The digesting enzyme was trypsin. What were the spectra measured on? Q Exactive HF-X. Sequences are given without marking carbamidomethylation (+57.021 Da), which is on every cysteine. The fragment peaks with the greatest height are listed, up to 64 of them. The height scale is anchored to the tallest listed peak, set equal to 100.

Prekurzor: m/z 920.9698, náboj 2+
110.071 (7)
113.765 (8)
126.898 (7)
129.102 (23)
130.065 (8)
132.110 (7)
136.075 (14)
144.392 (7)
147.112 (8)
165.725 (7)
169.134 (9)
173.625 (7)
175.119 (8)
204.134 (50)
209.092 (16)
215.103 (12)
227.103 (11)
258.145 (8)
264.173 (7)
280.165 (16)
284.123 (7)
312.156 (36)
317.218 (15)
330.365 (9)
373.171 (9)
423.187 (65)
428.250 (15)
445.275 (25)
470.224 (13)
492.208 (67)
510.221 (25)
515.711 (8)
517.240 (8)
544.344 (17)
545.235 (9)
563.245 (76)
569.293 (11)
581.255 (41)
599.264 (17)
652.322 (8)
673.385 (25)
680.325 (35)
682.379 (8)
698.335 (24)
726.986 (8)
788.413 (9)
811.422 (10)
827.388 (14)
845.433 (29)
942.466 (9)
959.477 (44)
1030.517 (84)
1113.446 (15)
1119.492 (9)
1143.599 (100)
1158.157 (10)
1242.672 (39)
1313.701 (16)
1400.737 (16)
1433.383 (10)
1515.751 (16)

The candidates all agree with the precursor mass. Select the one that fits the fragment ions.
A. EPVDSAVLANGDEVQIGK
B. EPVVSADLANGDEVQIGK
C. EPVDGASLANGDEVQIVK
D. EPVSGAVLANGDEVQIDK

Best fit: A

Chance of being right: 99%
Labelled peaks:
- 147.11: y1
- 204.13: y2
- 317.22: y3
- 445.28: y4
- 544.34: y5
- 673.39: y6
- 788.41: y7
- 845.43: y8
- 959.48: y9
- 1030.52: y10
- 1143.60: y11
- 1242.67: y12
- 1313.70: y13
- 1400.74: y14
- 1515.75: y15
- 227.10: b2
- 599.26: b6
- 698.34: b7
- 811.42: b8
- 129.10: y1-H2O
- 428.25: y4-NH3
- 209.09: b2-H2O
- 423.19: b4-H2O
- 510.22: b5-H2O
- 581.26: b6-H2O
- 680.33: b7-H2O
- 215.10: int(VD)
- 258.15: int(SAV)
- 312.16: int(PVD)
- 373.17: int(VDSA)
- 470.22: int(PVDSA)
- 569.29: int(PVDSAV)